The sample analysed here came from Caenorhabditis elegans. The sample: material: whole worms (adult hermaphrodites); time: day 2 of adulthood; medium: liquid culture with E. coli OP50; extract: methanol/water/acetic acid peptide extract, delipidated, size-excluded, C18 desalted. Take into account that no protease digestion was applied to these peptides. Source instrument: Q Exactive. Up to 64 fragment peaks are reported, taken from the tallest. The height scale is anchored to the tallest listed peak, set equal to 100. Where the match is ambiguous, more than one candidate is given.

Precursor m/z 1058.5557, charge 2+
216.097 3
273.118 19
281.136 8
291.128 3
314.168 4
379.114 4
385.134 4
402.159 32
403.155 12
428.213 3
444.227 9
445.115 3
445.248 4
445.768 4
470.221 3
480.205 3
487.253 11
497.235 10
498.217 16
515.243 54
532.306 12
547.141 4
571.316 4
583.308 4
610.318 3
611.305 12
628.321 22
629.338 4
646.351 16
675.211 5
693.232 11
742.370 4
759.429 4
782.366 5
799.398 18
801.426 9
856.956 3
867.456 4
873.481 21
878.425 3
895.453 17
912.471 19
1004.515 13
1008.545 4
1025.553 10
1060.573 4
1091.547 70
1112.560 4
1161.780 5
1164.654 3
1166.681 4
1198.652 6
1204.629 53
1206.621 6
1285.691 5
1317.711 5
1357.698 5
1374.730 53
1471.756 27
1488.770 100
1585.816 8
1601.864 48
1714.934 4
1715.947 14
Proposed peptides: {"SNAELINGLLSMNLNKLSGAG": "confident"}
Mods: none | Calculated monoisotopic mass: 2115.0994 Da | Precursor error: -1.2 ppm | Cleavages seen: 15 of 20 | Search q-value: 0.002 | Taxon: Caenorhabditis elegans | Precursor neutral mass: 2115.097 Da | Order not fixed by the main ion series: S1-A3, S18-G21
Matched peaks:
SGA internal 216.097
b3 273.118
y4 291.128
AEL internal 314.168
b4-NH3 385.134
b4 402.159
NAEL internal 428.213
LLSM internal 445.248
b5-H2O 497.235
b5-NH3 498.217
b5 515.243
y6 532.306
b6-H2O 610.318
b6-NH3 611.305
b6 628.321
y7 646.351
b7 742.370
y8 759.429
b8-NH3 782.366
b8 799.398
y16++ 801.426
b16++ 856.956
y9 873.481
b9-NH3 895.453
b9 912.471
y10 1004.515
b10-NH3 1008.545
b10 1025.553
y11 1091.547
y12 1204.629
y13 1317.711
y14-NH3 1357.698
y14 1374.730
y15-NH3 1471.756
y15 1488.770
y16 1601.864
y17 1714.934